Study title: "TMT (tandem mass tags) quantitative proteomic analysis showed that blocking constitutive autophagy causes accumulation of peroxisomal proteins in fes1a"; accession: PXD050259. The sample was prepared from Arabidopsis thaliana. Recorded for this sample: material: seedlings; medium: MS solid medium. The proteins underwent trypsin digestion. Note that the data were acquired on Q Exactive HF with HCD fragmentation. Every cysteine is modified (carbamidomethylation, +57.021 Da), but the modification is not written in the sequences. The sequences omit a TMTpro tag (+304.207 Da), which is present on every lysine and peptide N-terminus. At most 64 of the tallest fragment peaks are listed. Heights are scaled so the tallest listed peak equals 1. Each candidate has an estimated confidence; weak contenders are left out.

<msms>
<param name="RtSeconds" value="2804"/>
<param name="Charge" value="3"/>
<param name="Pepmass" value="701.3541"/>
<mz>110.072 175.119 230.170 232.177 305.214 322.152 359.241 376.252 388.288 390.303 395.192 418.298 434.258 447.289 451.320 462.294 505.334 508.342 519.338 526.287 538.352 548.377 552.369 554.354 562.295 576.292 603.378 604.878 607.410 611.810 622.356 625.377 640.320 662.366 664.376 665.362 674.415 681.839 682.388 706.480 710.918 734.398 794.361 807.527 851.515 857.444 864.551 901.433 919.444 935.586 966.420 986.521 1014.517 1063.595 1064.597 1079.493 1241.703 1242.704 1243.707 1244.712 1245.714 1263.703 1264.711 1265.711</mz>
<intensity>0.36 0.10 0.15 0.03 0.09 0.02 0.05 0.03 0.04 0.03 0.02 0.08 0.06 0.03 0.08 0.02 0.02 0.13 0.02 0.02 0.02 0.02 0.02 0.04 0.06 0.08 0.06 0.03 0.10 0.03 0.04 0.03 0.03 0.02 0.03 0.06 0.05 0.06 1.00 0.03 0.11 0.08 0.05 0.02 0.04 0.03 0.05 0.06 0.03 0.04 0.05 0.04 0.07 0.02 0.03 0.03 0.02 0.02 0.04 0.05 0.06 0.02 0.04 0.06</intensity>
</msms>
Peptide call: AAVGAPDHLGDCPFSQR, probability 0.99
Molecular formula: C84[13C]7H141N25[15N]2O28S | Theoretical neutral mass: 2101.0336 Da | Mass error: +3.3 ppm | Share of listed intensity explained: 19% | Bonds covered: 7 of 16 | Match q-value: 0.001 | Protein's organism: Arabidopsis thaliana | Precursor neutral mass: 2101.040 Da | Order not shown by the fragments: V3-G4, P6-H8, L9-D11, C12-Q16
Matched peaks:
110.072 immonium H
175.119 y1+
305.214 cleaved tag
376.252 b1+
447.289 b2+
603.378 b4+
674.415 b5+
794.361 y6+
1079.493 y9+